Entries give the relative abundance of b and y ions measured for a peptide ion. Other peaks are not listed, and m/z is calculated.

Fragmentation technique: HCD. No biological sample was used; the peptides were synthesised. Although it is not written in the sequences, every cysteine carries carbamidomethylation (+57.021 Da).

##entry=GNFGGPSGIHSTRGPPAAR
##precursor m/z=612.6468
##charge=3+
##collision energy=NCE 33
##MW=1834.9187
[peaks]
172.072(18.0) "b2"
175.119(10.0) "y1"
319.140(3.0) "b3"
413.238(2.0) "y8 2+"
456.754(9.0) "y9 2+"
525.284(17.0) "y10 2+"
568.320(4.0) "y6"
581.826(7.0) "y11 2+"
610.336(22.0) "y12 2+"
653.852(17.0) "y13 2+"
702.379(58.0) "y14 2+"
730.889(57.0) "y15 2+"
759.400(100.0) "y16 2+"
832.934(28.0) "y17 2+"
//

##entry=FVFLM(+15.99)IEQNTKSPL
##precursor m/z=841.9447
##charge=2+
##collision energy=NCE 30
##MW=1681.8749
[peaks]
132.102(4.0) "y1"
229.155(100.0) "y2"
247.144(34.0) "b2"
316.187(19.0) "y3"
394.213(22.0) "b3"
444.282(8.0) "y4"
507.297(6.0) "b4"
545.329(4.0) "y5"
654.332(8.0) "b5"
659.372(4.0) "y6"
718.876(2.0) "y12 2+"
767.416(7.0) "b6"
768.411(3.0) "y13 2+"
787.431(4.0) "y7"
896.459(2.0) "b7"
916.473(6.0) "y8"
1024.517(2.0) "b8"
1029.557(5.0) "y9"
1138.560(3.0) "b9"
1176.593(7.0) "y10"
1239.608(3.0) "b10"
1289.677(3.0) "y11"
1436.745(7.0) "y12"
1454.735(10.0) "b12"
//

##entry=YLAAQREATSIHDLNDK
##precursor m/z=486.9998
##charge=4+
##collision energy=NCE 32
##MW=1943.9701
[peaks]
147.113(13.0) "y1"
262.140(6.5) "y2"
277.155(15.6) "b2"
371.180(41.6) "y6 2+"
376.183(5.2) "y3"
427.722(5.2) "y7 2+"
471.238(3.9) "y8 2+"
489.267(13.0) "y4"
509.590(2.6) "y13 3+"
521.762(2.6) "y9 2+"
533.269(20.8) "y14 3+"
556.948(100.0) "y15 3+"
557.280(87.0) "y10 2+"
594.643(33.8) "y16 3+"
604.294(29.9) "y5"
741.353(36.4) "y6"
763.882(2.6) "y13 2+"
799.400(11.7) "y14 2+"
834.919(7.8) "y15 2+"
854.437(2.6) "y7"
941.469(3.9) "y8"
//

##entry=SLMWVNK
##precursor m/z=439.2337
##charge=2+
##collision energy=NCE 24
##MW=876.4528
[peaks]
147.113(4.0) "y1"
201.123(43.0) "b2"
261.156(17.0) "y2"
332.164(4.0) "b3"
339.176(12.0) "y5 2+"
360.224(15.0) "y3"
395.718(2.0) "y6 2+"
518.243(2.0) "b4"
546.303(36.0) "y4"
677.344(100.0) "y5"
790.428(2.0) "y6"
//

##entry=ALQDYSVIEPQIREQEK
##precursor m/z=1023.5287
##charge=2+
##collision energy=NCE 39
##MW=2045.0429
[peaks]
147.113(2.0) "y1"
185.128(17.0) "b2"
276.155(2.0) "y2"
313.187(10.0) "b3"
404.214(2.0) "y3"
428.214(16.0) "b4"
514.280(2.0) "y8 2+"
533.257(5.0) "y4"
591.277(3.0) "b5"
678.309(3.0) "b6"
689.358(9.0) "y5"
802.442(5.0) "y6"
930.500(3.0) "y7"
1027.553(100.0) "y8"
1156.596(26.0) "y9"
1269.680(40.0) "y10"
1368.748(14.0) "y11"
1455.780(26.0) "y12"
1618.844(8.0) "y13"
1733.870(5.0) "y14"
//

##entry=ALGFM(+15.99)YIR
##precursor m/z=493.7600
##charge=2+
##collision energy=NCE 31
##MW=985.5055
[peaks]
175.119(12.0) "y1"
185.128(29.0) "b2"
242.150(9.0) "b3"
288.203(5.0) "y2"
299.655(3.0) "y4 2+"
373.189(9.0) "y5 2+"
401.699(2.0) "y6 2+"
451.266(20.0) "y3"
458.241(8.0) "y7 2+"
598.302(28.0) "y4"
745.370(11.0) "y5"
802.392(100.0) "y6"
915.476(2.0) "y7"
//

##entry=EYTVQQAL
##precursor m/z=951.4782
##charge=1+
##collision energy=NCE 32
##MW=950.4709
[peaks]
132.102(24.5) "y1"
203.139(28.3) "y2"
293.113(66.0) "b2"
331.198(17.0) "y3"
394.161(100.0) "b3"
459.256(22.6) "y4"
493.229(24.5) "b4"
//

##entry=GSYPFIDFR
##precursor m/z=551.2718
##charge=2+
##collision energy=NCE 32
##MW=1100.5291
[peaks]
145.061(2.0) "b2"
175.119(4.0) "y1"
308.124(1.0) "b3"
322.187(69.0) "y2"
397.713(56.0) "y6 2+"
437.214(10.0) "y3"
479.245(5.0) "y7 2+"
550.298(25.0) "y4"
697.367(37.0) "y5"
794.420(100.0) "y6"
957.483(4.0) "y7"
//

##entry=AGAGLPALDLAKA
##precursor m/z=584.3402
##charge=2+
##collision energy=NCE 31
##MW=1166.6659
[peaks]
129.066(5.0) "b2"
200.103(4.0) "b3"
218.150(4.0) "y2"
257.124(24.0) "b4"
289.187(2.0) "y3"
370.208(20.0) "b5"
399.740(15.0) "y8 2+"
402.271(3.0) "y4"
517.298(4.0) "y5"
630.382(3.0) "y6"
701.419(3.0) "y7"
798.472(100.0) "y8"
911.556(3.0) "y9"
968.578(6.0) "y10"
1039.615(1.0) "y11"
//

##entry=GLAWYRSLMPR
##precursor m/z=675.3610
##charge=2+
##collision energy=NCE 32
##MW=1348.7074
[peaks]
171.113(33.3) "b2"
175.119(66.7) "y1"
272.172(66.7) "y2"
603.328(66.7) "y5"
1078.550(100.0) "b9"
//